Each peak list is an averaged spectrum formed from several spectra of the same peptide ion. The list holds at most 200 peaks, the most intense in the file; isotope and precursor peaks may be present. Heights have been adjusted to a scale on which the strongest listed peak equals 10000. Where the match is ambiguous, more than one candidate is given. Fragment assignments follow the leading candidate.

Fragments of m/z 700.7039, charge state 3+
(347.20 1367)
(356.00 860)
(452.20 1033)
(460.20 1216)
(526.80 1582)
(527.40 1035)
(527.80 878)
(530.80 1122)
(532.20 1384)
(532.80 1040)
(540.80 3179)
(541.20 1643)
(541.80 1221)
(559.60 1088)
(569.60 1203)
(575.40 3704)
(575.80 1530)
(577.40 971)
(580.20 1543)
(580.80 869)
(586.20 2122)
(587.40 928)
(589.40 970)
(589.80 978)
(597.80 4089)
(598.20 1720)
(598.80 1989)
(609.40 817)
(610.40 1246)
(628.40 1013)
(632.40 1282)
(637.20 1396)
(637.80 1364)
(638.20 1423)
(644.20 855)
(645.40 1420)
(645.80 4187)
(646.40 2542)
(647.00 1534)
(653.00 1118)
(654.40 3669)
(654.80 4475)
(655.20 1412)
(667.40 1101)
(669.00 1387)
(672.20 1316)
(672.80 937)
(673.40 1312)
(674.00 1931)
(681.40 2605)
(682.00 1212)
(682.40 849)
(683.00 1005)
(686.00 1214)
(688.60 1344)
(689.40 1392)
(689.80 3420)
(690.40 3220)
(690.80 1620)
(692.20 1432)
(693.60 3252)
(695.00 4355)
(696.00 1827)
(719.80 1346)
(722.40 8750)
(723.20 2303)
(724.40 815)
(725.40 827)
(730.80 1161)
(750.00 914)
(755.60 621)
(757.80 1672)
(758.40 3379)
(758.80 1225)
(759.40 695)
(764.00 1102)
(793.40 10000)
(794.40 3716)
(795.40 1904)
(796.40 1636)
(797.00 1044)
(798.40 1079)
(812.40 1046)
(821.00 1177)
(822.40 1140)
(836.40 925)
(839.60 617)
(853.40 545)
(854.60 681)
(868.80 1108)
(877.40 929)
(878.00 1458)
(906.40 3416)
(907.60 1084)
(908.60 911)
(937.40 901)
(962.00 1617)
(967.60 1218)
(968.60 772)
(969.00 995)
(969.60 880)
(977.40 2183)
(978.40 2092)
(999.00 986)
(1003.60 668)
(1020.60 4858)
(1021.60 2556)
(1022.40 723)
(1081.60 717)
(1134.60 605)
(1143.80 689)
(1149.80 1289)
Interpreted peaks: 793.40 -> y7 | 722.40 -> y6 | 1020.60 -> y9 | 654.80 -> b12 2+ | 695.00 -> prec-H2O 3+ | 597.80 -> b11 2+ | 794.40 -> y7 M+1 | 575.40 -> y5 | 689.80 -> b13 2+ | 906.40 -> y8 | 758.40 -> y14 2+ | 540.80 -> b10 2+ | 1021.60 -> y9 M+1 | 586.20 -> b5 | 347.20 -> y3 | 967.60 -> b9 | 460.20 -> y4 | 821.00 -> b15 2+ | 653.00 -> y12 2+ | 907.60 -> y8 M+1 | 1003.60 -> y9-NH3 | 853.40 -> b8
Match: LNKDDPLGNLNLAFDIAEK
Confidence: secure
Alternatives: none
Theoretical neutral mass: 2099.0899 Da; Explained intensity: 37%; Cleavages seen: 11 of 18; Order not shown by the fragments: L1-D5, P6-L7, A17-K19

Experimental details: The sample comes from Danio rerio. These are CID spectra. The fragment scans are low resolution (about ±0.5 m/z).